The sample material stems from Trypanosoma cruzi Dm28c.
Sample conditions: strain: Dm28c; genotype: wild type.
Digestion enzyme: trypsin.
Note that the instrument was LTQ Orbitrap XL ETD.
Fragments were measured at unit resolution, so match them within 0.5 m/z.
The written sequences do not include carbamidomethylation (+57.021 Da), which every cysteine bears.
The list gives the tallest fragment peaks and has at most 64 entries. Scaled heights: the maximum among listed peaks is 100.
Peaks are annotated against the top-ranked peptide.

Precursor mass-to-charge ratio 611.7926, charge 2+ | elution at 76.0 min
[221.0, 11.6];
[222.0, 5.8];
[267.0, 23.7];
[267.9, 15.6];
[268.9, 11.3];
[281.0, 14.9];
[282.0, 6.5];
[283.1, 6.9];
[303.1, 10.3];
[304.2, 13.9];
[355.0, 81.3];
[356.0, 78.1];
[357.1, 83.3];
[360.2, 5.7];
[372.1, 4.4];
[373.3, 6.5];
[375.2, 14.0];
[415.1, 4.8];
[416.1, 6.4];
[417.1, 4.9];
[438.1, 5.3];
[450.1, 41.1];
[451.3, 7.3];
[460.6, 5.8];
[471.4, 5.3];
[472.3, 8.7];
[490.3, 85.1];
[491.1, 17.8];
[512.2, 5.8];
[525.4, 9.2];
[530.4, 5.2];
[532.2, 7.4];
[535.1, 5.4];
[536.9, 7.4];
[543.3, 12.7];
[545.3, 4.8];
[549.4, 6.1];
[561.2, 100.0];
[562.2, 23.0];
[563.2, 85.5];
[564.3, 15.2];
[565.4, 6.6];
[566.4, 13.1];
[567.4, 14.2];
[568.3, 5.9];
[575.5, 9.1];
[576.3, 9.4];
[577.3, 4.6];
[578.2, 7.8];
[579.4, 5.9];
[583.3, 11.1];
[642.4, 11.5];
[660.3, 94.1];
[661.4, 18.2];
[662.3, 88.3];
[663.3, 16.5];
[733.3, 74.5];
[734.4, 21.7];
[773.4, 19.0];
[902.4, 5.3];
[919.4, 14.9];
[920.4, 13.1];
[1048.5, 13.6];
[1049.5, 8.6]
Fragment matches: 561.2 [y5]; 660.3 [y6]; 662.3 [b5]; 563.2 [b4]; 490.3 [y4]; 733.3 [b6]; 450.1 [b3]; 562.2 [y5 isotope]; 734.4 [b6 isotope]; 773.4 [y7]; 661.4 [y6 isotope]; 491.1 [y4 isotope]; 663.3 [b5 isotope]; 564.3 [b4 isotope]; 919.4 [b8]; 375.2 [y3]; 304.2 [y2]; 1048.5 [b9]; 543.3 [y5-H2O]; 642.4 [y6-H2O]; 303.1 [b2]; 525.4 [y9²⁺]; 1049.5 [y9]; 545.3 [b4-H2O]
Top candidate: [Acetyl]-MEFLVADAER
Posterior probability: 0.99
Modifications: acetylation on the N-terminus | Chemical formula: C53H83N13O18S | Calculated mass: 1221.5700 Da | Precursor error: +0.5 ppm | Bond coverage: 9 of 9 | Observed mass: 1221.571 Da | Order taken from the database: none